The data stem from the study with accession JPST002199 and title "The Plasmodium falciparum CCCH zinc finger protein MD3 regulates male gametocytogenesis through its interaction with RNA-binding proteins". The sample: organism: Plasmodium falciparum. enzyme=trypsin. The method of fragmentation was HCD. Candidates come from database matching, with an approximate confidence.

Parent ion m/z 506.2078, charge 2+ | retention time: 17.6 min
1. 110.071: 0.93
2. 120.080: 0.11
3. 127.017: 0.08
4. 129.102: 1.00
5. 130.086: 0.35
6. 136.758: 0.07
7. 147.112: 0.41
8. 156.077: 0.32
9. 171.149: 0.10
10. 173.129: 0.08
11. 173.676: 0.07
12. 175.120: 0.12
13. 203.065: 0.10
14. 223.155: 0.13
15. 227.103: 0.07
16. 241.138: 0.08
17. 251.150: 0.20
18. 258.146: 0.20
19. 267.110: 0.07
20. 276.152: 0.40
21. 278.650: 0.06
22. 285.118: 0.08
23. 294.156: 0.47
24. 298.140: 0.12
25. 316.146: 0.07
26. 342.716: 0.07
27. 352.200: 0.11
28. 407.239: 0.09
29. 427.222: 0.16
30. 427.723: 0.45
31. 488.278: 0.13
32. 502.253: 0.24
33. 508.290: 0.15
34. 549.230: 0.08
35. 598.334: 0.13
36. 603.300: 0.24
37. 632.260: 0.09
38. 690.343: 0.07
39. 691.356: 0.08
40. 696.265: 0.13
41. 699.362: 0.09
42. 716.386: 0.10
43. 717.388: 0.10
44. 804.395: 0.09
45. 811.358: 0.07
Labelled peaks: 110.071 imm. H, 156.077 y1, 203.065 b2, 267.110 y2-H2O, 285.118 y2, 298.140 b3-H2O, 316.146 b3, 549.230 y4, 696.265 y5
Suggested sequence: DSIM[Oxidation]YTEH
Conf.: 80%
Precursor neutral mass: 1010.401 Da